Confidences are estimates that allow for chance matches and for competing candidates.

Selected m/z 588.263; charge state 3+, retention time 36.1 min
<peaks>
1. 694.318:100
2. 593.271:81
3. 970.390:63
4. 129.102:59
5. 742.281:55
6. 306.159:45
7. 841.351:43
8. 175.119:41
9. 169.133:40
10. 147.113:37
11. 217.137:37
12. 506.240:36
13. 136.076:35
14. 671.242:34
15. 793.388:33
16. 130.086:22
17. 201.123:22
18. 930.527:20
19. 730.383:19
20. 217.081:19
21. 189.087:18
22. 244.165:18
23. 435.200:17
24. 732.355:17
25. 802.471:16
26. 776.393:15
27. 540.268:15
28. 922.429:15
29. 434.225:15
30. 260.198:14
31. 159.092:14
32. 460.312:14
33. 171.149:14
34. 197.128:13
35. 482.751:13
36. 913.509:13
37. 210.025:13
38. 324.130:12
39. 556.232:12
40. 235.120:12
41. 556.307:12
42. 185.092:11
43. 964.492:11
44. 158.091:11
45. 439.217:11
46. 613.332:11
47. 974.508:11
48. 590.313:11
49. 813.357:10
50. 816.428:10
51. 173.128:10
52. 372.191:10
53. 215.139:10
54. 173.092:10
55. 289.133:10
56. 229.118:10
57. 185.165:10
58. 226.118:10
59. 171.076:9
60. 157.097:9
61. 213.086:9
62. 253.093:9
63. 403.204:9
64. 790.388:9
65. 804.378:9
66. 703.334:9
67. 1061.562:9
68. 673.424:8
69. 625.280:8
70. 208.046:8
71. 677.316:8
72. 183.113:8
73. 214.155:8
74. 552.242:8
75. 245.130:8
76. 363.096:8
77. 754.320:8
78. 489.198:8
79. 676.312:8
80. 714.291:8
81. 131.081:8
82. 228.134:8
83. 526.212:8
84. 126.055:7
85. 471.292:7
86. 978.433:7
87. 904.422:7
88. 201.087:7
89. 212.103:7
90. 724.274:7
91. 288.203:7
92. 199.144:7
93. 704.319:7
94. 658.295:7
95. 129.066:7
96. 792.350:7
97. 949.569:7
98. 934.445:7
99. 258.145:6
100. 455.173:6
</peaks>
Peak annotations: 175.12 = y1 +R, 306.16 = y2 +M, 435.20 = y3 +E, 506.24 = y4 +A, 593.27 = y5 +S, 694.32 = y6 +T, 793.39 = y7 +V, 922.43 = y8 +E, 217.08 = b2 +SE, 671.24 = b6, 742.28 = b7 +A, 841.35 = b8 +V, 970.39 = b9 +E, 158.09 = y1-NH3, 289.13 = y2-NH3, 676.31 = y6-H2O, 904.42 = y8-H2O, 724.27 = b7-H2O, 189.09 = a2, 714.29 = a7, 813.36 = a8, 324.13 = int(AHD), 455.17 = int(MAHD)
Ranked matches:
1. SEMAHDAVEVTSAEMR - very strong, 99%
Modified residues: none
Calculated monoisotopic mass: 1761.7662 Da
Matched intensity: 41%
Bond coverage: 11 of 15
From protein: Uncharacterized protein (JEQ12_019975, A0A6P3TAY9)
Residues: 275-290
Species: Ovis aries

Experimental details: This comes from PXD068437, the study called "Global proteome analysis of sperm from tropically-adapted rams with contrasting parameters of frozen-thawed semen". Sampled organism(s): Ovis aries. Conditions of this sample: strain: hair sheep. The digesting enzyme was trypsin. Which instrument? Q Exactive Plus.